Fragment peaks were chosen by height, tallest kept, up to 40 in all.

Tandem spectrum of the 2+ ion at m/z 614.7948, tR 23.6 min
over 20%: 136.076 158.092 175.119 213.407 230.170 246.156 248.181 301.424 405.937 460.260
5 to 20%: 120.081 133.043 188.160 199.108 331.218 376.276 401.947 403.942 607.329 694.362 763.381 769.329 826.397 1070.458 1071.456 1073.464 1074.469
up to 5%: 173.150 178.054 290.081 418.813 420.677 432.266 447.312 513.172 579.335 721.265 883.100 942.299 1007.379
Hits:
1. (tmt)-TEFSC(cam)EAR [99%]
PTMs: a TMT 6/10/11-plex tag on the N-terminus and carbamidomethylation on C5
Elemental formula: C48[13C]4H82N13[15N]O18S
Calculated monoisotopic mass: 1227.5757 Da
Mass error: -0.5 ppm
Matched intensity: 41%
Protein's organism: Mus musculus
Observed mass: 1227.575 Da
Order not shown by the fragments: C5-E6
Peak labels:
- 120.081: F immonium
- 133.043: C(cam) immonium
- 158.092: y1-NH3
- 175.119: y1
- 230.170: intact tag
- 246.156: y2
- 331.218: b1
- 432.266: a2
- 460.260: b2
- 579.335: a3
- 607.329: b3
- 694.362: b4
- 769.329: y6

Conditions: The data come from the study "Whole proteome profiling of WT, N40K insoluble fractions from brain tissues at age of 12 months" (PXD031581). The sample under study is from Mus musculus. Conditions of this sample: run type: fraction series; material: hippocampus; time: 12 months of age; extract: RIPA-insoluble fraction (8 M urea, 2% SDS); tmt mix: wild type and N40K transgenic; fraction: 25. Digestion: trypsin. Instrument and fragmentation method: Q Exactive HF, HCD.